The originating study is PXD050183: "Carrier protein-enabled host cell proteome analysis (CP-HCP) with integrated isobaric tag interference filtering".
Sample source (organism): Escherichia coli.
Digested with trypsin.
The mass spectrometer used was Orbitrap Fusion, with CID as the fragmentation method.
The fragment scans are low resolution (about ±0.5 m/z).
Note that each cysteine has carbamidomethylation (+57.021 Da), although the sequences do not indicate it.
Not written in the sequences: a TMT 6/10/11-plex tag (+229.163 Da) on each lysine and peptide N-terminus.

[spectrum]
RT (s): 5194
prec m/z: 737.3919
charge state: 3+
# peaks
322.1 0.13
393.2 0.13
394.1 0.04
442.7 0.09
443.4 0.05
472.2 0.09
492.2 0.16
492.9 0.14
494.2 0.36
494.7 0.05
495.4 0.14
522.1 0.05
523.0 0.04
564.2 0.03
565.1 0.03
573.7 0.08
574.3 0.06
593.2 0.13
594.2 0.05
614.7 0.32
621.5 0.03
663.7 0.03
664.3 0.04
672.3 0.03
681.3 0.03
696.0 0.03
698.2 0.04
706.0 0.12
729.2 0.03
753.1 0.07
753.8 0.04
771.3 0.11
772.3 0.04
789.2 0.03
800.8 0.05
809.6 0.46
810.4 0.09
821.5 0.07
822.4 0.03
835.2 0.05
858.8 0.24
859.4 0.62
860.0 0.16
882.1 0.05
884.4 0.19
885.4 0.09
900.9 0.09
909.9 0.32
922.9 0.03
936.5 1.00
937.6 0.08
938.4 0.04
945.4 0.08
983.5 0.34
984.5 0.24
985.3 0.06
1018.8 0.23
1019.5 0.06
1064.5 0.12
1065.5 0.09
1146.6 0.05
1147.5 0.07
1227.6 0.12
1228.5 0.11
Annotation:
| m/z | ion |
|---|---|
| 322.1 | y(2) |
| 393.2 | y(3) |
| 494.2 | y(4) |
| 593.2 | y(5) |
| 936.5 | y(8) |
| 1064.5 | y(9) |
| 1227.6 | y(10) |
| 614.7 | y(10)^2+ |
| 663.7 | y(11)^2+ |
| 472.2 | b(2) |
| 771.3 | b(5) |
| 884.4 | b(6) |
| 442.7 | b(6)^2+ |
| 983.5 | b(7) |
| 492.2 | b(7)^2+ |
| 1146.6 | b(8) |
| 573.7 | b(8)^2+ |
| 809.6 | b(12)^2+ |
| 859.4 | b(13)^2+ |
| 909.9 | b(14)^2+ |
| 1018.8 | b(16)^2+ |
| 900.9 | b(14)-H2O^2+ or b(14)-NH3^2+ |
| 394.1 | y(3) isotope |
| 594.2 | y(5) isotope |
| 772.3 | b(5) isotope |
| 885.4 | b(6) isotope |
| 937.6 | y(8) isotope |
| 984.5 | b(7) isotope |
| 1065.5 | y(9) isotope |
| 1228.5 | y(10) isotope |
Plausible peptides:
1. EIPSDIVYQDDLVTAFR: 0.99
Mods: only the fixed ones; Precursor mass error: +3.1 ppm; Backbone bonds with an ion: 11 of 16; From protein: Purine nucleoside phosphoramidase (hinT, P0ACE8); Protein positions: 14-30; Taxon: Escherichia coli; Observed mass: 2209.154 Da; Order not fixed by the main ion series: E1-I2, P3-D5, D10-L12